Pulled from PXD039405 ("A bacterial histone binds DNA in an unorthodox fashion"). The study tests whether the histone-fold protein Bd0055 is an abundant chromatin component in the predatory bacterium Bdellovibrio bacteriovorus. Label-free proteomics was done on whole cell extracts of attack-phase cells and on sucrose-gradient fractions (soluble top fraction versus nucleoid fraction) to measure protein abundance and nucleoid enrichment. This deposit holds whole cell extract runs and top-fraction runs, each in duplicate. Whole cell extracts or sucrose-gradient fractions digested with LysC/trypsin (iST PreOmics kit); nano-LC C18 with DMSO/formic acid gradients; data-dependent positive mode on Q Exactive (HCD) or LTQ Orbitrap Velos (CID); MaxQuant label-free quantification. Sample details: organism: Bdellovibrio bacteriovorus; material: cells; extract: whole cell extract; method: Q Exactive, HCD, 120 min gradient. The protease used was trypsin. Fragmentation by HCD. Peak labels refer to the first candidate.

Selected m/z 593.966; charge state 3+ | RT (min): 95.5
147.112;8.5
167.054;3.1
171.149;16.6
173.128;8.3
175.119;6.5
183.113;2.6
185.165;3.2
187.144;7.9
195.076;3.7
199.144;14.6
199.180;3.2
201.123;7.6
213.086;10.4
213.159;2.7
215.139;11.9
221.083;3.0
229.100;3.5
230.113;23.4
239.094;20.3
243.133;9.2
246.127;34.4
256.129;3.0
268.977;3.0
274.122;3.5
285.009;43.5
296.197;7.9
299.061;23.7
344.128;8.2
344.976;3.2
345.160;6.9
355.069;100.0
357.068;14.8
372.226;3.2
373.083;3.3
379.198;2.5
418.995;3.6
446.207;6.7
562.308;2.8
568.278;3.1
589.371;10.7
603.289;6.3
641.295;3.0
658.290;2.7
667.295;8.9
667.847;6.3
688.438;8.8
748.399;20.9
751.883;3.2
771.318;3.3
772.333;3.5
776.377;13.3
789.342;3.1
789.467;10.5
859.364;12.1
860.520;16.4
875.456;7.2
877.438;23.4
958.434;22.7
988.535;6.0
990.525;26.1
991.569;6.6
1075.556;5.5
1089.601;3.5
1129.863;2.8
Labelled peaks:
y1 147.112
y5 589.371
y6 688.438
y8 860.520
y9 991.569
y12²⁺ 667.847
b2 274.122
b3 345.160
b4 446.207
b6 658.290
b7 789.342
y2-NH3 201.123
b7-H2O 771.318
a2 246.127
First choice: C[Carbamidomethyl]IATPDMMATVSK[Carbamidomethyl]VAK [70%]; alternatively something unlisted [30%]
Neutral mass: 1778.876 Da